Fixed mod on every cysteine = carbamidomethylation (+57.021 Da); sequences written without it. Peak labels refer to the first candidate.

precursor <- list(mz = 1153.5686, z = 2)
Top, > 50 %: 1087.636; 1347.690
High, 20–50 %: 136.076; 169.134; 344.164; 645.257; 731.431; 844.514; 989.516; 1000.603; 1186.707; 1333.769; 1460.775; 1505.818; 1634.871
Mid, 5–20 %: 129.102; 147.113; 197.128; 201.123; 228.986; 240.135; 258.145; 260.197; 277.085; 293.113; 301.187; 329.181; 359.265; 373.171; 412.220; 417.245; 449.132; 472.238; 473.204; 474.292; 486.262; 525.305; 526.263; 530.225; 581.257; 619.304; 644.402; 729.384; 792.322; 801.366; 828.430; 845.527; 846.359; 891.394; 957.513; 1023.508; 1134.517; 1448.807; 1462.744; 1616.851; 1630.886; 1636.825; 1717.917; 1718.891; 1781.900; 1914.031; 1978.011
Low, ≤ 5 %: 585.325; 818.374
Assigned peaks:
mz,ion
417.245,y3
619.304,y5
1023.508,y8
1347.690,y11
1460.775,y12
1630.886,y14
293.113,b2
846.359,b7
818.374,a7
329.181,int(QIS)
136.076,immonium Y
Assignment: YEYGYGIIPNIYQISDIER
Confidence in the match: fairly high, 90%
Close rivals: none found
Modifications: none
Formula: C107H156N24O33
Mass error: -1.7 ppm
Precursor neutral mass: 2305.123 Da
Order not shown by the fragments: Y1-E2, Y3-Y5, G6-I7, P9-I11, Y12-I14, S15-D16, I17-R19

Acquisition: Sample details: organism: Metallosphaera javensis; material: whole cells; treatment: none (host monoculture). Proteolysis: trypsin. Fragmentation: HCD; instrument: Orbitrap Exploris 480.